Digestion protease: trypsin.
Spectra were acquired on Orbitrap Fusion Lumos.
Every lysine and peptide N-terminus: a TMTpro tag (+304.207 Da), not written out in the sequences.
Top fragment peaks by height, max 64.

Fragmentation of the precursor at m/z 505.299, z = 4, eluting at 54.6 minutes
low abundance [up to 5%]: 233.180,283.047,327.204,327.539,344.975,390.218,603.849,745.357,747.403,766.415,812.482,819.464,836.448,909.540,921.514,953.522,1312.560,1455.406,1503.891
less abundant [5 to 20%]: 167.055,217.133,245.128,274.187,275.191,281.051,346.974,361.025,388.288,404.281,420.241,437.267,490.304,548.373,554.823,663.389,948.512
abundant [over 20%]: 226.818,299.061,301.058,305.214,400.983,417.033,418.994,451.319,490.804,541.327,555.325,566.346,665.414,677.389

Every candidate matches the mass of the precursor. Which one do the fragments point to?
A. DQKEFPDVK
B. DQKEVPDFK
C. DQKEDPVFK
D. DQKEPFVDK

D fits best. Matched b and y fragment ions: 7 for A, 5 for B, 5 for C and 10 for D.

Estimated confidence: 0.99
Identified fragments: 217.133 (int. PF-CO); 245.128 (int. PF); 305.214 (whole tag); 420.241 (b1); 451.319 (y1); 490.804 (b3²⁺); 555.325 (b4²⁺); 566.346 (y2); 603.849 (b5²⁺); 665.414 (y3); 677.389 (b6²⁺); 812.482 (y4); 909.540 (y5)